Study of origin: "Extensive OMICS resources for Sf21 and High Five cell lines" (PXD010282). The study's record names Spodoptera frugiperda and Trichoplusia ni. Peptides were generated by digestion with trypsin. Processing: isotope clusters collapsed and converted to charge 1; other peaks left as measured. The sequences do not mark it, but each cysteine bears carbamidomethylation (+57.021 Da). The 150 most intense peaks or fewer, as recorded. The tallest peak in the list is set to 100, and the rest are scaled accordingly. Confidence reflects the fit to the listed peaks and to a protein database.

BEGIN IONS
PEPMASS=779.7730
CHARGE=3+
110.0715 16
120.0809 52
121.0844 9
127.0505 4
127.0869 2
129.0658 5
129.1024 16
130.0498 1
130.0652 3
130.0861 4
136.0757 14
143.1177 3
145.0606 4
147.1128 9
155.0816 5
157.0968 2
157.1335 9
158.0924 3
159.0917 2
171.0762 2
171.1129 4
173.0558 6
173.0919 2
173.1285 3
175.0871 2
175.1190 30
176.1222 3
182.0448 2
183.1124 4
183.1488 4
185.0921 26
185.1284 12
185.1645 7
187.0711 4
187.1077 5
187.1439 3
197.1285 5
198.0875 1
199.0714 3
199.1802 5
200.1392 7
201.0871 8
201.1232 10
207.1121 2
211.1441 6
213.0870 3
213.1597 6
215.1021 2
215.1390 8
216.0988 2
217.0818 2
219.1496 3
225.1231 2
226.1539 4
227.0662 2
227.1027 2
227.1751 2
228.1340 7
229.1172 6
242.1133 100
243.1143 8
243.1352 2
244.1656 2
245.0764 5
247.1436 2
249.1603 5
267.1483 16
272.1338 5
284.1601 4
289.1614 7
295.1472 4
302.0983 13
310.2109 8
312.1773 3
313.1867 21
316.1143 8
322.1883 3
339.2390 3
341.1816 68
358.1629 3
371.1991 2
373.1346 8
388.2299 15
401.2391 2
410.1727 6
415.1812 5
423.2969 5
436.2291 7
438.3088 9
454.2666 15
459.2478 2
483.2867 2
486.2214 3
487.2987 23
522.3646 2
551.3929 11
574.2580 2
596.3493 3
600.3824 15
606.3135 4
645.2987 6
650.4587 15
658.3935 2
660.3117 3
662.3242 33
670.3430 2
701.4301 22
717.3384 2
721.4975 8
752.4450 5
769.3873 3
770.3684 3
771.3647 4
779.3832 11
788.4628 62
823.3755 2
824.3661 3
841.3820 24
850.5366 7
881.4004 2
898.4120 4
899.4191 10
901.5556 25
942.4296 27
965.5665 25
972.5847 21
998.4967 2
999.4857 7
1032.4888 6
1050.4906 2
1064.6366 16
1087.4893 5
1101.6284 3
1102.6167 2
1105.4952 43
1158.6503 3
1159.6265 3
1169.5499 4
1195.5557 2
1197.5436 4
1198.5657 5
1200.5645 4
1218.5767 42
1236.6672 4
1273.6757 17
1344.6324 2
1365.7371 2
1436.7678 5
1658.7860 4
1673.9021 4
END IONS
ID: KPLVIVAEDVDGEALSTLVVNR, probability 0.99
Modifications: none
Chemical formula: C103H177N27O34
Theoretical neutral mass: 2336.2951 Da
Error: +0.9 ppm
Observed mass: 2336.297 Da
Assignments: y1-NH3 = 158.0924, y1 = 175.1190, y1 iso1 = 176.1222, b4-NH3^2 = 211.1441, b2 = 226.1539, y2-NH3 = 272.1338, y2 = 289.1614, int(DGE) = 302.0983, int(PLV) = 310.2109, int(VVN) = 313.1867, int(AED) = 316.1143, b3 = 339.2390, int(DGEA) = 373.1346, y3 = 388.2299, int(STLV) = 401.2391, int(VAED) = 415.1812, int(PLVI) = 423.2969, b4 = 438.3088, b9^2 = 483.2867, y4 = 487.2987, int(PLVIV) = 522.3646, b5 = 551.3929, y5 = 600.3824, b6 = 650.4587, y6 = 701.4301, b7 = 721.4975, y7 = 788.4628, b8 = 850.5366, y8 = 901.5556, b9 = 965.5665, y9 = 972.5847, b10 = 1064.6366, y10 = 1101.6284, y11 = 1158.6503, y12 = 1273.6757, b13 = 1365.7371, b14 = 1436.7678